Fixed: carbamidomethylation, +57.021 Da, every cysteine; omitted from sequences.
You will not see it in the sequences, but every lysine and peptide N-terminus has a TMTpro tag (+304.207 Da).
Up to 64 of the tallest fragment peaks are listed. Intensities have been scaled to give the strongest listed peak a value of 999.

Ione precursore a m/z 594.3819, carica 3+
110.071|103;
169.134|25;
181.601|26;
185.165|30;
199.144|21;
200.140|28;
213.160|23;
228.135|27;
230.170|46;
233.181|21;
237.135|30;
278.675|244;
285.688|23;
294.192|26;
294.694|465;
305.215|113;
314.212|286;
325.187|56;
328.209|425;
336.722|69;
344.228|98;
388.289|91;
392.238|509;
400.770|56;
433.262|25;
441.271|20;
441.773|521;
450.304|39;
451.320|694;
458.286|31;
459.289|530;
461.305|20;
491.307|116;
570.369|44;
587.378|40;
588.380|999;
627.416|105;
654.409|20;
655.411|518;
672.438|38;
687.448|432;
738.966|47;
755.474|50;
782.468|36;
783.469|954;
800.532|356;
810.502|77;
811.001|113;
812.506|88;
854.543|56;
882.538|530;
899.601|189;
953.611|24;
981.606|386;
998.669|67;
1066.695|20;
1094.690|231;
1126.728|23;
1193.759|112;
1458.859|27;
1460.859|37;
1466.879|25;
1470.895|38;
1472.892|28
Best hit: PGPVQVVLVHK
Probability: 0.90
Calculated mass: 1780.1220 Da; Precursor mass error: +1.0 ppm; Backbone bonds with an ion: 8 of 10; Measured neutral mass: 1780.124 Da; Order taken from the database: P1-G2, P3-V4
Peak identities:
mz,ion
451.320,y1 +K
588.380,y2 +H
294.694,y2 2+
687.448,y3 +V
344.228,y3 2+
800.532,y4 +L
400.770,y4 2+
899.601,y5 +V
450.304,y5 2+
998.669,y6 +V
1126.728,y7 +Q
459.289,b2 +PG
655.411,b4 +PV
783.469,b5 +Q
882.538,b6 +V
981.606,b7 +V
1094.690,b8 +L
1193.759,b9 +V
570.369,y2-H2O
627.416,a4
755.474,a5
854.543,a6
953.611,a7
1066.695,a8
185.165,internal-VL-CO
199.144,internal-VV
200.140,internal-VQ-CO
213.160,internal-VL
228.135,internal-VQ
237.135,internal-VH
325.187,internal-PVQ
110.071,Imm-H
305.215,intact tag

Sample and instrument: The sample material stems from Mus musculus. The sample: multiplex: pooled TMTpro-16plex channels of mixed experimental conditions. Protease for the digest: trypsin. The fragmentation method was HCD, and the measurements were made on Orbitrap Eclipse.